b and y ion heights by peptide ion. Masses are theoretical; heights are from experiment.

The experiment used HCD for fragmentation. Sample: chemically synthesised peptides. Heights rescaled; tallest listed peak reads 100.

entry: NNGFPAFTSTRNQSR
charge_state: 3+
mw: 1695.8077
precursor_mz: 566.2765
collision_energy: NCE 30
x: [175.119, 229.093, 262.151, 286.115, 381.204, 424.720, 433.183, 475.244, 504.252, 548.778, 584.297, 632.823, 706.357, 734.868, 761.401, 791.890]
i: [3, 10, 1, 9, 1, 1, 1, 2, 1, 5, 7, 100, 10, 28, 1, 3]
label: ["y1", "b2", "y2", "b3", "y6++", "y7++", "b4", "y8++", "y4", "y9++", "y10++", "y11++", "y12++", "y13++", "y6", "y14++"]

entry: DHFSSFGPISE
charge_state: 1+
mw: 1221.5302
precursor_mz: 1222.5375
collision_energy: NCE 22
x: [253.093, 400.162, 445.229, 487.194, 502.251, 574.226, 649.319, 721.294, 736.351, 778.315, 823.383, 875.368, 970.452, 988.452, 1075.484, 1107.510]
i: [7, 18, 12, 22, 15, 25, 21, 65, 23, 93, 28, 6, 40, 100, 63, 19]
label: ["b2", "b3", "y4", "b4", "y5", "b5", "y6", "b6", "y7", "b7", "y8", "b8", "y9", "b9", "b10", "y10"]

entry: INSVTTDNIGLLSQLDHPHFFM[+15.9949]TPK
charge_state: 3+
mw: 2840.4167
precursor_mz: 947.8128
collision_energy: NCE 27
x: [228.134, 244.166, 315.166, 579.282, 639.317, 800.882, 845.400, 857.424, 942.477, 999.019, 1020.497, 1056.041, 1113.554, 1157.556, 1164.078, 1214.602, 1264.136, 1307.652]
i: [44, 6, 48, 4, 6, 7, 6, 20, 100, 8, 9, 22, 21, 8, 44, 81, 8, 27]
label: ["b2", "y2", "b3", "y9++", "y5", "y13++", "b8", "y14++", "y16++", "y17++", "y8", "y18++", "y19++", "y9", "y20++", "y21++", "y22++", "y23++"]

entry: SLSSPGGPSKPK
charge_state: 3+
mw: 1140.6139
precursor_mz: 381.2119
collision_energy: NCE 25
x: [147.113, 201.123, 244.166, 278.676, 288.155, 307.187, 335.698, 372.261, 384.224, 427.740, 459.293, 471.256, 498.261, 527.798, 529.262, 556.345, 586.283, 613.367, 670.388, 767.441, 854.473, 941.505]
i: [1, 11, 4, 3, 1, 2, 1, 1, 100, 8, 2, 17, 1, 1, 1, 4, 1, 4, 8, 8, 1, 1]
label: ["y1", "b2", "y2", "y5++", "b3", "y6++", "y7++", "y3", "y8++", "y9++", "y4", "y10++", "b11++", "y11++", "b6", "y5", "b7", "y6", "y7", "y8", "y9", "y10"]

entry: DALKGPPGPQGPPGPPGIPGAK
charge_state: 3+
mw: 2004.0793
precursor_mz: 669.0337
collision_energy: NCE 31
x: [147.113, 187.071, 218.150, 243.140, 275.171, 300.155, 368.721, 372.224, 417.229, 428.250, 445.758, 481.259, 485.272, 494.285, 509.769, 522.795, 542.330, 558.296, 582.325, 635.333, 635.351, 639.382, 663.862, 679.377, 712.388, 760.896, 760.915, 789.425, 793.457, 817.438, 890.509, 961.510, 987.562, 1018.532, 1044.584, 1269.659]
i: [13, 6, 3, 2, 2, 8, 16, 54, 2, 36, 13, 8, 6, 100, 17, 13, 2, 7, 6, 7, 7, 12, 4, 4, 3, 8, 8, 10, 18, 3, 51, 14, 16, 24, 14, 3]
label: ["y1", "b2", "y2", "b5++", "y3", "b3", "y8++", "y4", "b9++", "b4", "y10++", "b10++", "b5", "y11++", "b11++", "y12++", "y6", "b12++", "b6", "b14++", "y14++", "y7", "y15++", "b7", "y16++", "b17++", "y17++", "y18++", "y9", "b18++", "y10", "b10", "y11", "b11", "y12", "b14"]

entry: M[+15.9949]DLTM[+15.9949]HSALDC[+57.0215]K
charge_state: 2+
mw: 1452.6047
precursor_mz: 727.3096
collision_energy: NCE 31
x: [147.113, 263.070, 307.143, 376.154, 422.170, 477.201, 535.254, 539.736, 596.278, 606.292, 653.792, 693.324, 830.383, 977.418, 1032.449, 1078.466, 1147.476]
i: [14, 35, 100, 24, 21, 5, 12, 4, 14, 11, 4, 22, 30, 14, 6, 17, 21]
label: ["y1", "b2", "y2", "b3", "y3", "b4", "y4", "y9++", "y10++", "y5", "y11++", "y6", "y7", "y8", "b9", "y9", "b10"]